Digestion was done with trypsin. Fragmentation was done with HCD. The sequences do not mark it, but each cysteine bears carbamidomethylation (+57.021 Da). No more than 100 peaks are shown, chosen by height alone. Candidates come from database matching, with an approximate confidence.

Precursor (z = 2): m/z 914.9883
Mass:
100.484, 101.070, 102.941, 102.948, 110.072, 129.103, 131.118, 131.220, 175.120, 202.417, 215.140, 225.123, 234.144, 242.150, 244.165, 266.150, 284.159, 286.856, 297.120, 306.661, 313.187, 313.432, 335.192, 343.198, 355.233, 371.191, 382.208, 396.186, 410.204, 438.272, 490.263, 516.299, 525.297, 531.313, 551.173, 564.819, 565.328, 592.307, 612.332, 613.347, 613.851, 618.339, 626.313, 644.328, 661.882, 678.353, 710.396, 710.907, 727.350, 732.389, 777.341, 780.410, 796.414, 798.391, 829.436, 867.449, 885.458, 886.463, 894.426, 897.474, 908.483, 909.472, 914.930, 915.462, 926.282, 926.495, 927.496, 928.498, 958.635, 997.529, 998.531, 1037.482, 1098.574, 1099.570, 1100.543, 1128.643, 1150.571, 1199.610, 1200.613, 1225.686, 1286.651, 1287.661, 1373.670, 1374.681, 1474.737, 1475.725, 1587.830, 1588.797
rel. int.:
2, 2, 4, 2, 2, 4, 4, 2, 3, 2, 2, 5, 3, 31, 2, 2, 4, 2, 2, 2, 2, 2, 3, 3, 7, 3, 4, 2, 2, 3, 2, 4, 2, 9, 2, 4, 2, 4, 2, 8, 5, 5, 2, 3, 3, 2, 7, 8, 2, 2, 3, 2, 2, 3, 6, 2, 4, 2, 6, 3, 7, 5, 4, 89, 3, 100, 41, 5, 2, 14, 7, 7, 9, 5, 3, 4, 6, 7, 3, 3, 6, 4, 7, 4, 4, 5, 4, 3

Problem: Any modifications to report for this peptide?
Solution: No, nothing to report.

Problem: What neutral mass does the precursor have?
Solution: Take the m/z, subtract 1.00728, multiply what remains by 2, and you get 1827.962 Da.

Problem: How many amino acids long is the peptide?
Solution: It contains 18 residues.

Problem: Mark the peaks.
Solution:
101.070,imm(Q)
129.103,y1-H2O
215.140,internal LT
225.123,b2-NH3
234.144,y2
242.150,b2
266.150,internal APP
284.159,internal SPV
335.192,y3
343.198,internal QLT
355.233,b3
371.191,internal TTAP
396.186,internal PPNS
438.272,b4-H2O
490.263,y10-H2O(2+)
525.297,b5-H2O
531.313,y5
592.307,internal PPNSPV
612.332,b6-H2O
618.339,y6
678.353,y14-H2O(2+)
732.389,y7
829.436,y8
885.458,b9-H2O
886.463,b9-H2O iso1
908.483,y9-H2O
909.472,y9-NH3
926.495,y9
927.496,y9 iso1
928.498,y9 iso2
997.529,y10
998.531,y10 iso1
1098.574,y11
1099.570,y11 iso1
1199.610,y12
1200.613,y12 iso1
1286.651,y13
1287.661,y13 iso1
1373.670,y14
1374.681,y14 iso1
1474.737,y15
1587.830,y16

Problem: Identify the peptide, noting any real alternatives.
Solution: LQLTSSTTAPPNSPVTSK - very high

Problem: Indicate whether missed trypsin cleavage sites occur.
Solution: None.